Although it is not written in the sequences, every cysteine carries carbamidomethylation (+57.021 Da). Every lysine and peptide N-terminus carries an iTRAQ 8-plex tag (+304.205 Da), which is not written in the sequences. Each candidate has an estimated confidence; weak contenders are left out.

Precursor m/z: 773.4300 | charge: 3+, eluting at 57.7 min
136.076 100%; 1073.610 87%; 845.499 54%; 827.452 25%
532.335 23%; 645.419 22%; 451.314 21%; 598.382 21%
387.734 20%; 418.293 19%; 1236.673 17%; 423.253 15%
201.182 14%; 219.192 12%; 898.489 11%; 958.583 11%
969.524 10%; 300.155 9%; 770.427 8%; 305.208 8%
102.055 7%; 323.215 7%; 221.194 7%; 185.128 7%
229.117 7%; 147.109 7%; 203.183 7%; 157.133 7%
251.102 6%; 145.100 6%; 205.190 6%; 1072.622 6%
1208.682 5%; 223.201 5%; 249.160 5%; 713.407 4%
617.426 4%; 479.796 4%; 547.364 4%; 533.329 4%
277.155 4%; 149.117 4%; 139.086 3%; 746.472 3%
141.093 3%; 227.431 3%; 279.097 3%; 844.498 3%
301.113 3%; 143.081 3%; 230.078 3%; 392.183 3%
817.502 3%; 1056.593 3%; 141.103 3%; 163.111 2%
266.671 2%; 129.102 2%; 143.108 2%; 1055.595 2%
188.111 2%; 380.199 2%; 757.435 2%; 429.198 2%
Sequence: LNLEAIN[Deamidated]YLAAGGDFK
P(correct): 98%
Modifications: deamidation on N7
Molecular formula: C92[13C]14H168N24[15N]2O31
Theoretical neutral mass: 2317.2779 Da
Mass error: -4.2 ppm
Explained intensity: 76%
Backbone bonds with an ion: 14 of 15
Order not shown by the fragments: E4-A5
Peak assignments: 102.055 is E immonium; 136.076 is Y immonium; 143.081 is int AA; 157.133 is int AI-CO; 185.128 is int AI; 229.117 is int IN[Deamidated]; 230.078 is int GGD; 249.160 is int YL-CO; 251.102 is int N[Deamidated]Y-CO; 277.155 is int YL; 279.097 is int N[Deamidated]Y; 300.155 is int AIN[Deamidated]; 301.113 is int AGGD; 305.208 is whole tag; 418.293 is b1; 429.198 is int EAIN[Deamidated]; 451.314 is y1; 532.335 is b2; 598.382 is y2; 617.426 is a3; 645.419 is b3; 713.407 is y3; 757.435 is b4-NH3; 770.427 is y4; 817.502 is a5; 827.452 is y5; 845.499 is b5; 898.489 is y6; 958.583 is b6; 969.524 is y7; 1055.595 is b7-H2O; 1056.593 is b7-NH3; 1073.610 is b7; 1208.682 is a8; 1236.673 is b8

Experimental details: The material is from Capra hircus. Conditions of this sample: strain: Anhui white goat; material: ovary; itraq mix: prepubertal and pubertal ovaries. The proteins had been digested by trypsin. Mass spectrometer used: Q Exactive HF.